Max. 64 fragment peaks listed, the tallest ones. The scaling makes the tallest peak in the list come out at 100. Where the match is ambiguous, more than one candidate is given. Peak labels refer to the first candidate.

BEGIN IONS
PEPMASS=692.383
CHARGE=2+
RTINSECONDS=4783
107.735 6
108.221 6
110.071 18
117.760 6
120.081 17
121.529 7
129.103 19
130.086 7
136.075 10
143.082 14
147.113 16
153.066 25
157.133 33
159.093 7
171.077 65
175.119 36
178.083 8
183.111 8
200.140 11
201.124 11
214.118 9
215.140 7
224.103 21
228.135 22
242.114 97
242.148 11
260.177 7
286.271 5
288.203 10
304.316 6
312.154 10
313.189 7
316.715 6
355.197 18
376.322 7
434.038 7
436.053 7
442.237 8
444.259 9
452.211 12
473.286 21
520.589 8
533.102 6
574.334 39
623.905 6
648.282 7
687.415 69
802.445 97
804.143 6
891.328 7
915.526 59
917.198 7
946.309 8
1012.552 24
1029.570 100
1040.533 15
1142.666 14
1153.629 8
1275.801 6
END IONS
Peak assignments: 143.08 a2+, 153.07 b2-H2O+, 171.08 b2+, 175.12 y1+, 200.14 int LN-CO, 214.12 a3+, 215.14 int IT, 224.10 b3-H2O+, 228.14 int LN, 242.11 b3+, 242.15 int QL, 288.20 y2+, 355.20 b4+, 452.21 b5-NH3+, 473.29 y4+, 574.33 y5+, 687.42 y6+, 802.45 y7+, 915.53 y8+, 1012.55 y9-NH3+, 1029.57 y9+, 1142.67 y10+
Best match: (ac)-AGALNLDITGQLR (prob. 99%)
PTMs: acetylation on the N-terminus
Formula: C59H102N18O20
Calculated monoisotopic mass: 1382.7518 Da
Cleavages seen: 10 of 12
From protein: BPI fold-containing family B member 2 (BPIFB2, Q8N4F0)
Location: 274-286
Species: Homo sapiens
Stretches of unproven order: A1-G2, G10-Q11

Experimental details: The sample under study is from Homo sapiens. Protein digestion was performed with trypsin. MS2 fragmentation method: HCD.